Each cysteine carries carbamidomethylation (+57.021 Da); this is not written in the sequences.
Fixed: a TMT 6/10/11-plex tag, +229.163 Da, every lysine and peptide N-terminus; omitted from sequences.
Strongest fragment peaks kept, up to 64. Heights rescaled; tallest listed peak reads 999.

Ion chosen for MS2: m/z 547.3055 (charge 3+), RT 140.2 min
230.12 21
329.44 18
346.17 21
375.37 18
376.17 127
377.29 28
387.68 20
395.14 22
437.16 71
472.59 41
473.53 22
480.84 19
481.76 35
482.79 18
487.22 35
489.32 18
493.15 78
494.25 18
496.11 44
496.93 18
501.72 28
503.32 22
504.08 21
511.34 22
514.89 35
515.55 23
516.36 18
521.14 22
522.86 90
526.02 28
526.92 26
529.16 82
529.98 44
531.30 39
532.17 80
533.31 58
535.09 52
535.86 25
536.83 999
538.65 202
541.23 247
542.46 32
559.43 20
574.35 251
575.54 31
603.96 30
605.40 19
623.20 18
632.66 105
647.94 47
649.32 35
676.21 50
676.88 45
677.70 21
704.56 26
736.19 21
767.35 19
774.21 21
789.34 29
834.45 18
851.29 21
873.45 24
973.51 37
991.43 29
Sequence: GILYIDSVGFNGR (0.99)
Formula: C72[13C]4H119N18[15N]O21; Calculated monoisotopic mass: 1638.8932 Da; Bonds covered: 5 of 12; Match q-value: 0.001
Peak annotations:
  346.17 y3
  493.15 y4
  649.32 y6
  736.19 y7
  851.29 y8
  789.34 b5
  991.43 b7
  574.35 b9^2+
  536.83 b8-H2O^2+
  541.23 prec-H2O^3+
  494.25 y4 isotope

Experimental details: The study covers Homo sapiens and Mus musculus. The study asks how loss or mutation of the proteasome shuttle UBQLN2, linked to familial ALS/FTD, changes the proteome of mouse neural tissue. This dataset is one TMT10-plex of hippocampus from Ubqln2 knockout and wild-type littermate male mice. It was split into 12 high-pH reversed-phase fractions, each analysed by SPS-MS3. The sample: material: hippocampus; tmt channels: Ubqln2 knockout and wild type littermates mixed; method: TMT10-plex SPS-MS3, Orbitrap Fusion; fraction: 4. Digested with trypsin. Fragmentation mode: CID. Fragment m/z values are accurate only to about 0.5.